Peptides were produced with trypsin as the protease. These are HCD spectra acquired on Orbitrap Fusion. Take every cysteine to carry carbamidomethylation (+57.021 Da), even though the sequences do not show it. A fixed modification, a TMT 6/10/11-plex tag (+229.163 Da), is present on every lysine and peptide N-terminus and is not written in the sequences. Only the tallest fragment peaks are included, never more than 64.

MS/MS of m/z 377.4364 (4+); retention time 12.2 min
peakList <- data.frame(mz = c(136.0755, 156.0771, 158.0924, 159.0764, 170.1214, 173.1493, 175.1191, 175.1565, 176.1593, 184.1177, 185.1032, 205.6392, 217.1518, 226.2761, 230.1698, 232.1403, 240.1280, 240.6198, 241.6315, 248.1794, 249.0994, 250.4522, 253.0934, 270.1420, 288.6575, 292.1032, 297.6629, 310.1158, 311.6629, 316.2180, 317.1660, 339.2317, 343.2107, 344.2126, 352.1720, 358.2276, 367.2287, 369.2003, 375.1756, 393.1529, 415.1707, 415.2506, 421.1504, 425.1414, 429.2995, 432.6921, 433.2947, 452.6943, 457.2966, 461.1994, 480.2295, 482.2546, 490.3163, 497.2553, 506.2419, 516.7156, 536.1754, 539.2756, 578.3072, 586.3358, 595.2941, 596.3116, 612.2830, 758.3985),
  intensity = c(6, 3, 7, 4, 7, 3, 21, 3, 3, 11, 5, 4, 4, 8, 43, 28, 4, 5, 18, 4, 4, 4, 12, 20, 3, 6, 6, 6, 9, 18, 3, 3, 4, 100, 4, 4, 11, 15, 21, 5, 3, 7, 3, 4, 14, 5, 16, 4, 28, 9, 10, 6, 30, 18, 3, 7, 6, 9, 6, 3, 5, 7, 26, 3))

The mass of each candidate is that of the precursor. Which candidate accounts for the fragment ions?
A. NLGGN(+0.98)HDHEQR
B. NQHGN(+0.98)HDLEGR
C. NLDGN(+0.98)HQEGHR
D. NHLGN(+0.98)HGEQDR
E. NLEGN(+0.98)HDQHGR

NLEGN(+0.98)HDQHGR, candidate E. b and y ions with a match: 3 for A, 3 for B, 5 for C, 2 for D and 13 for E.

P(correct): 98%
Peak identities: {"344.2126": "b_1", "230.1698": "intact tag", "232.1403": "y_2", "457.2966": "b_2", "612.2830": "y_5", "175.1191": "y_1", "375.1756": "y_6^2+", "316.2180": "a_1", "497.2553": "y_4", "369.2003": "y_3", "429.2995": "a_2", "253.0934": "internal N(+0.98)H", "480.2295": "y_4-17", "461.1994": "y_8^2+", "158.0924": "y_1-17", "516.7156": "y_9-18^2+", "310.1158": "internal GN(+0.98)H", "185.1032": "y_3^2+", "240.6198": "y_4-17^2+", "432.6921": "y_7^2+", "352.1720": "y_3-17", "425.1414": "internal GN(+0.98)HD", "250.4522": "y_6^3+", "586.3358": "b_3"}